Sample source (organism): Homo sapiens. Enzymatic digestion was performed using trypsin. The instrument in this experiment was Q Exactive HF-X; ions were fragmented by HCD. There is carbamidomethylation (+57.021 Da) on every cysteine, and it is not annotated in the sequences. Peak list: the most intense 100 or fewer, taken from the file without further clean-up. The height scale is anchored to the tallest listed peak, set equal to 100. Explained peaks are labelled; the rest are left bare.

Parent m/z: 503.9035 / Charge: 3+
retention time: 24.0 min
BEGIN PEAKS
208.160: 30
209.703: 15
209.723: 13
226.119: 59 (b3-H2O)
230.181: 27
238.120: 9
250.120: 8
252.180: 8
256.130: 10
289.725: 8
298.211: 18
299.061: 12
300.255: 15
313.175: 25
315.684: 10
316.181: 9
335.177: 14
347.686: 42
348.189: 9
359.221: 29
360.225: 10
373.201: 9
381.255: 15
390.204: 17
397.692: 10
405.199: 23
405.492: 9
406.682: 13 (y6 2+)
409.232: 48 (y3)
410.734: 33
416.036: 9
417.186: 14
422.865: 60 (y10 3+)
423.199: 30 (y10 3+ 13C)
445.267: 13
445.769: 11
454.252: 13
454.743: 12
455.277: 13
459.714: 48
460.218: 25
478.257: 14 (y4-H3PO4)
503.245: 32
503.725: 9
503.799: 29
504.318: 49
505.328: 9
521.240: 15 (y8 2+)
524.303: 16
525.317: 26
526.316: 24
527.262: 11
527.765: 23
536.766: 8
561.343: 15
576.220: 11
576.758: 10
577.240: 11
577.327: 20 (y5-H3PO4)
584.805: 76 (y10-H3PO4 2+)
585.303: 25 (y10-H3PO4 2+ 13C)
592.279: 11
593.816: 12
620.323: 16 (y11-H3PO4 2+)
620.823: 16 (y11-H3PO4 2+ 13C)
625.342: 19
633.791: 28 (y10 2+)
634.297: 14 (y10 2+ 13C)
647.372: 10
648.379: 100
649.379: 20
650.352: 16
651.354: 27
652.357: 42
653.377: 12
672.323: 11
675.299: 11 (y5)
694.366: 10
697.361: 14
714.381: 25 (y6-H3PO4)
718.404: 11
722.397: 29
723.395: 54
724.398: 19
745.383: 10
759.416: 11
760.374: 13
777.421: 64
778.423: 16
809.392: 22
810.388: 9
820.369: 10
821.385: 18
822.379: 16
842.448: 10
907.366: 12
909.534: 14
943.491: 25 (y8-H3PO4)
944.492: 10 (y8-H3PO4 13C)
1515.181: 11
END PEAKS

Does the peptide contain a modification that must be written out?
Yes, it bears phosphorylation on S10 and a heavy SILAC label on R13.

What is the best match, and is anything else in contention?
ATAPQTQHVS(+79.97)PMR(+6.02)
Certainty: 0.99